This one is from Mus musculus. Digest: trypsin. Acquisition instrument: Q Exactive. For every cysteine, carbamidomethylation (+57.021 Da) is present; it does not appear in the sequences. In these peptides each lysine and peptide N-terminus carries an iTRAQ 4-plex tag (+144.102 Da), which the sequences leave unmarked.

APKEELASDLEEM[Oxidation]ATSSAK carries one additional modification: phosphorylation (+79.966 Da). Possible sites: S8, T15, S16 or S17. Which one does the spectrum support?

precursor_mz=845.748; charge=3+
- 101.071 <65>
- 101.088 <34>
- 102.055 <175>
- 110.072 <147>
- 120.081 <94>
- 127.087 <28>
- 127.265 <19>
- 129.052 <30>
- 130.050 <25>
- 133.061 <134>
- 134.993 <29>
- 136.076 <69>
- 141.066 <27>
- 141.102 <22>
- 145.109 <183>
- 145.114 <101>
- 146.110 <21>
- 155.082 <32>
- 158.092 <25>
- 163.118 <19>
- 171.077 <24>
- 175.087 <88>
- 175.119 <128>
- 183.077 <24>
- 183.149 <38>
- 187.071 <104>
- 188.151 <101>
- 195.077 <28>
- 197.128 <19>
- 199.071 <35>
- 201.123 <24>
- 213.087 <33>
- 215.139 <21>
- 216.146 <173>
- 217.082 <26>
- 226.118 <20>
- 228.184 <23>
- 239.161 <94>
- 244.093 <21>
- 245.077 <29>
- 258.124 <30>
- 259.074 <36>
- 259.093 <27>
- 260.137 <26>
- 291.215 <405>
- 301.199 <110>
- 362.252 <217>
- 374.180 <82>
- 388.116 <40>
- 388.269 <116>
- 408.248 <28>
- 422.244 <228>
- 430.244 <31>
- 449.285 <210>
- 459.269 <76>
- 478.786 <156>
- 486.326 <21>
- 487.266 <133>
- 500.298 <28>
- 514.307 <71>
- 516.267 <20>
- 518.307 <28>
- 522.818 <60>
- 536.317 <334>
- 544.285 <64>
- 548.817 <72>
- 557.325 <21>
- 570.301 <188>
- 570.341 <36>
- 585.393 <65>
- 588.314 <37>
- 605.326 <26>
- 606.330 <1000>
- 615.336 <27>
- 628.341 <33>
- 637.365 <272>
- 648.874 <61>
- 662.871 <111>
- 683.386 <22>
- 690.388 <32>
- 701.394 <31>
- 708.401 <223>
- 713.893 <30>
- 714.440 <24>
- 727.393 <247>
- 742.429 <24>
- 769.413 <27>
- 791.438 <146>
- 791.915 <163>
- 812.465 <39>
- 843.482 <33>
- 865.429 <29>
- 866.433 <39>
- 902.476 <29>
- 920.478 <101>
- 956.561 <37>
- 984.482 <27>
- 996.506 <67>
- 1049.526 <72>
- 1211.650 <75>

Looking at y_5 at 637.365, y_6 at 708.401 and y_8 at 984.482, the match is with S8, not with T15. The ions y_4 at 536.317, y_5 at 637.365 and y_6 at 708.401 fit S8 and not S16. Localization to S8 is in line with y_4 at 536.317, y_5 at 637.365 and y_6 at 708.401; localization to S17 is not. The location is S8: APKEELAS[Phospho]DLEEM[Oxidation]ATSSAK.

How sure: 99%
Explained peaks: E immonium (102.055); cleaved tag (145.109); y_1^2 (146.110); a_1 (188.151); b_1 (216.146); EE internal (259.093); y_1 (291.215); y_2 (362.252); b_5^2 (422.244); y_3 (449.285); b_6^2 (478.786); b_7^2 (514.307); y_4-H2O (518.307); y_4 (536.317); b_8-H3PO4^2 (548.817); b_3 (585.393); b_9-H3PO4^2 (606.330); PKEE internal (628.341); y_5 (637.365); b_10-H3PO4^2 (662.871); y_6-H2O (690.388); y_6 (708.401); b_4 (714.440); b_11-H3PO4^2 (727.393); y_7-CH4SO (791.438); b_12-H3PO4^2 (791.915); PKEELA internal (812.465); b_5 (843.482); b_13-H3PO4^2 (865.429); y_8-CH4SO (920.478); b_6 (956.561); y_8 (984.482); y_9-CH4SO (1049.526); b_9-H3PO4 (1211.650)